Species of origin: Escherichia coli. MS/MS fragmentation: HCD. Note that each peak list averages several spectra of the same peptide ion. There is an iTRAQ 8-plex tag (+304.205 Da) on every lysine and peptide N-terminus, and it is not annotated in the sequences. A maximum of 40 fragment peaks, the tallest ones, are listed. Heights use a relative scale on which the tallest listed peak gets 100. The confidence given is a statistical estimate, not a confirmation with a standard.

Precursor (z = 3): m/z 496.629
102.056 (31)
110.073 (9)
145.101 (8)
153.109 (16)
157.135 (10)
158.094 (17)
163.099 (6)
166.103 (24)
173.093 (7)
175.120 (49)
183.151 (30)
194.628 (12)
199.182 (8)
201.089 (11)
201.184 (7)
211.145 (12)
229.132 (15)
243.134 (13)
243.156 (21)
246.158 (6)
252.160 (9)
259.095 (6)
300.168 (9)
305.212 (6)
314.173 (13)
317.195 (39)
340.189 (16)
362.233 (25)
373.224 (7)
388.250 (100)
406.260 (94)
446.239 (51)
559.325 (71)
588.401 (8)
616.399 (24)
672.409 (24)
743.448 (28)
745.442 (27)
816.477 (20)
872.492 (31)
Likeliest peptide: TPIEAIIEAAR - 99%
Mods: only the fixed ones | Chemical formula: C59[13C]7H114N17[15N]O20 | Theoretical neutral mass: 1486.8662 Da | Source protein: Multidrug resistance protein MdtF (mdtF, P37637) | Residues: 957-967 | Taxon: Escherichia coli
Identified fragments: [(102.056, "immonium E"), (158.094, "y1-NH3"), (173.093, "internal-EA-CO"), (175.120, "y1"), (183.151, "internal-PI-CO"), (201.089, "internal-EA"), (211.145, "internal-PI"), (229.132, "y2-NH3"), (243.134, "internal-IE"), (246.158, "y2"), (300.168, "y3-NH3"), (305.212, "whole tag"), (314.173, "internal-IEA"), (317.195, "y3"), (340.189, "internal-PIE"), (406.260, "b1"), (446.239, "y4"), (559.325, "y5"), (588.401, "a3"), (616.399, "b3"), (672.409, "y6"), (743.448, "y7"), (745.442, "b4"), (816.477, "b5"), (872.492, "y8")]